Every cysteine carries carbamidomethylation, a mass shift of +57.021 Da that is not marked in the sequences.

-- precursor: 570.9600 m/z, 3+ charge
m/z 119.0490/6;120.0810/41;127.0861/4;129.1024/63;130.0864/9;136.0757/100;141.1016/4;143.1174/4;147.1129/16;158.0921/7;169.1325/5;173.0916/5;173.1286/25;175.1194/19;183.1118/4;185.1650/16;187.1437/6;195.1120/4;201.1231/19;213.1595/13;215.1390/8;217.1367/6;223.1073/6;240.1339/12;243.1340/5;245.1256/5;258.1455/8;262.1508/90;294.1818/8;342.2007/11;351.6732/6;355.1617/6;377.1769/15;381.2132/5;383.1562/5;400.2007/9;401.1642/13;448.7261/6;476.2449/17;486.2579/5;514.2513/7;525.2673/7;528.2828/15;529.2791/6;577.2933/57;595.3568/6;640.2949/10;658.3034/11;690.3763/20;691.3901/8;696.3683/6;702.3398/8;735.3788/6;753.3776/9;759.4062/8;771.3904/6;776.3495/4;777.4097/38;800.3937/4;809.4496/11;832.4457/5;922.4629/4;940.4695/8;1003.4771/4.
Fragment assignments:
* 136.0757 = imm(Y)
* 158.0921 = y1-NH3
* 173.1286 = internal SL-CO
* 175.1194 = y1
* 183.1118 = internal SL-H2O
* 187.1437 = internal LT-CO
* 201.1231 = internal SL
* 215.1390 = internal LT
* 240.1339 = b2-H2O
* 245.1256 = y2-NH3
* 258.1455 = b2
* 262.1508 = y2
* 342.2007 = internal IDI
* 355.1617 = b3-H2O
* 377.1769 = y3
* 401.1642 = internal N(+0.98)GID
* 476.2449 = y4
* 525.2673 = b5-H2O
* 577.2933 = y5
* 640.2949 = b6-H2O
* 658.3034 = b6
* 690.3763 = y6
* 753.3776 = b7-H2O
* 771.3904 = b7
* 777.4097 = y7
* 922.4629 = y8-H2O
* 940.4695 = y8
* 1003.4771 = b9-H2O
Candidate: EKN(+0.98)GIDIYSLTVDSR
ID confidence: 90%
Alternative assignments: none
Modified residues: deamidation on N3
Formula: C73H119N19O28
Mass error: +6.4 ppm
Explained intensity: 61%
Protein match: Inter-alpha-trypsin inhibitor heavy chain H4 (ITIH4, Q14624)
Protein positions: 29-43
Taxon: Homo sapiens
Order not shown by the fragments: E1-K2, N3-D6

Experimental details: The sample was taken from Homo sapiens. Sample details: material: lung tissue; clinical group: lung squamous cell carcinoma tumor; method: label-free LC-MS/MS, Q Exactive, basic reversed-phase fractionation; fraction: bRPLC fraction 12. The experiment used HCD for fragmentation.